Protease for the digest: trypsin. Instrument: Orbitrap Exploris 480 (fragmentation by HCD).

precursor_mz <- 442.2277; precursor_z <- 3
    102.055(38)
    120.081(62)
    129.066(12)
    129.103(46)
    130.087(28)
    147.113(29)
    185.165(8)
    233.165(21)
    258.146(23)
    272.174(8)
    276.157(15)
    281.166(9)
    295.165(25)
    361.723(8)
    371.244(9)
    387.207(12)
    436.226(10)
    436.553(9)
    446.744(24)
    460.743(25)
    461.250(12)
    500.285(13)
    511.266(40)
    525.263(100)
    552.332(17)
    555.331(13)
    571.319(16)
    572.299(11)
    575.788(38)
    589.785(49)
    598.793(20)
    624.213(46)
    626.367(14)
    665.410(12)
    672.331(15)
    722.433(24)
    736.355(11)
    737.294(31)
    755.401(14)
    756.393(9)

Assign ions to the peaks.
- 525.263: b8++
- 120.081: immonium F
- 589.785: b9++
- 129.103: y1-H2O
- 102.055: immonium E
- 575.788: y9-H2O++
- 147.113: y1
- 130.087: y1-NH3
- 460.743: b7++
- 295.165: b4++
- 258.146: y2-H2O
- 276.157: y2
- 755.401: b6-H2O
- 387.207: b6++
- 572.299: b4-NH3
- 736.355: y6
- 436.226: precursor-H2O+++
- 436.553: precursor-NH3+++

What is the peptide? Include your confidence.
RRFEPSFEEK (0.99)
Another precursor seems to contribute: ARVVEAEAEVPR, 3+, precursor 442.58. Ions: y2 272.174, y3 371.244, y4 500.285, b5 555.331, y5 571.319, b6 626.367